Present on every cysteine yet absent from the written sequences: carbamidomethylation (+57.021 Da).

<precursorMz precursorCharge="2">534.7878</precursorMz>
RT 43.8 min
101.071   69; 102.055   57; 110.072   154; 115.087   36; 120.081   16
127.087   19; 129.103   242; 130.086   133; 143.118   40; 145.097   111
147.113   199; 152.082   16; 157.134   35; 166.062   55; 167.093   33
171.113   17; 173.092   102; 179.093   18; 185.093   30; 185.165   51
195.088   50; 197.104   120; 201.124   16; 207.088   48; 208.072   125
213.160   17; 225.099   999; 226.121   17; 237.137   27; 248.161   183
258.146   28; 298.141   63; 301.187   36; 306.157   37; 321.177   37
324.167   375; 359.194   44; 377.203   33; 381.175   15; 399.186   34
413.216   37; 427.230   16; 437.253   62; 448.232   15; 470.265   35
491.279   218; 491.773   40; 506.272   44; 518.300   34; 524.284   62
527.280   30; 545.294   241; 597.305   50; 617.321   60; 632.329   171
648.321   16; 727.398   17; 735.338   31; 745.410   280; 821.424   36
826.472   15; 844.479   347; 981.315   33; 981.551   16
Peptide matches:
1. SHVLSPAETK (confidence 99%)
Formula: C46H77N13O16; Theoretical neutral mass: 1067.5611 Da; Share of listed intensity explained: 74%; Cleavages seen: 7 of 9; Precursor neutral mass: 1067.561 Da; Order not shown by the fragments: S1-H2, P6-A7
What each peak is:
* 225.099 = b2
* 324.167 = b3
* 844.479 = y8
* 745.410 = y7
* 129.103 = y1-H2O
* 545.294 = y5
* 147.113 = y1
* 248.161 = y2
* 632.329 = y6
* 110.072 = immonium H
* 130.086 = y1-NH3
* 197.104 = a2
* 298.141 = internal-PAE
* 437.253 = b4
* 524.284 = b5
* 102.055 = immonium E
* 185.165 = internal-VL-CO
* 207.088 = b2-H2O
* 359.194 = y3-H2O
* 506.272 = b5-H2O
* 306.157 = b3-H2O
* 821.424 = b8
* 399.186 = internal-PAET
* 377.203 = y3
* 185.093 = internal-SP
* 527.280 = y5-H2O
* 237.137 = internal-HV
* 727.398 = y7-H2O
* 213.160 = internal-VL
* 201.124 = internal-LS
* 826.472 = y8-H2O

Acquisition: Origin (species): Homo sapiens. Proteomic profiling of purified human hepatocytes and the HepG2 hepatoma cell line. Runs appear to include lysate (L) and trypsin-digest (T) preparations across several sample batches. Sample conditions: method: Q Exactive, LC-MS/MS. These are HCD spectra.